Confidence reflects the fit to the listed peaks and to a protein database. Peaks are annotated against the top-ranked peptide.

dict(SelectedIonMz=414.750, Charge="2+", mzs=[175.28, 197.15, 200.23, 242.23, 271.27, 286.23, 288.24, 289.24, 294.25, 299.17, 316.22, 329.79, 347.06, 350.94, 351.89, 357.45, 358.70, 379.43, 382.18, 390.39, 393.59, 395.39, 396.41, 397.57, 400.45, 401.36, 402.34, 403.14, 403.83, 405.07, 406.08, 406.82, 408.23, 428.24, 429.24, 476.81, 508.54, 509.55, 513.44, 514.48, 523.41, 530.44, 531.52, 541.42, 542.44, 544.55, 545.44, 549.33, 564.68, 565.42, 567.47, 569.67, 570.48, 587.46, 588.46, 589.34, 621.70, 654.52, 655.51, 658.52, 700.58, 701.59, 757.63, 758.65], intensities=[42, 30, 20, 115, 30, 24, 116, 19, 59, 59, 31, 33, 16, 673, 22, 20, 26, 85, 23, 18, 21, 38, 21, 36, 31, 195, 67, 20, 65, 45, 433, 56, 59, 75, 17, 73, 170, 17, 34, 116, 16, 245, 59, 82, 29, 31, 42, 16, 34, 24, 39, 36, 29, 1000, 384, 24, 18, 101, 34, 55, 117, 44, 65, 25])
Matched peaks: 175.28 is y1; 242.23 is b3; 288.24 is y2; 350.94 is y6++; 379.43 is y7++; 401.36 is y3; 402.34 is y3 M+1; 406.08 is precursor-H2O++; 428.24 is b5; 429.24 is b5 M+1; 523.41 is b6-H2O; 530.44 is y4; 531.52 is y4 M+1; 541.42 is b6; 542.44 is b6 M+1; 587.46 is y5; 588.46 is y5 M+1; 654.52 is b7; 655.51 is b7 M+1; 700.58 is y6; 701.59 is y6 M+1; 757.63 is y7; 758.65 is y7 M+1
Proposed sequence: AGLGEILR
Est. probability: 99%
Next best: none close
Modifications: none; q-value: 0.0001; Observed mass: 827.485 Da; Residues the ladder does not order: none

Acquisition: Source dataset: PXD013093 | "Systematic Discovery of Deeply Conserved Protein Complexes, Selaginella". The sample is from Selaginella moellendorffii. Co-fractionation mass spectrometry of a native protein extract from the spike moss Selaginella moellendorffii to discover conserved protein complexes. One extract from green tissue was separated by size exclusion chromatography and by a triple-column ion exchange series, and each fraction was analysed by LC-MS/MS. The sample: run type: fraction series; material: green tissue; extract: native protein extract, size exclusion chromatography; fraction: SEC fraction 26. The peptides come from proteins digested with trypsin. Instrument for these spectra: Orbitrap Fusion Lumos. MS2 resolution: low (0.5 m/z tolerance).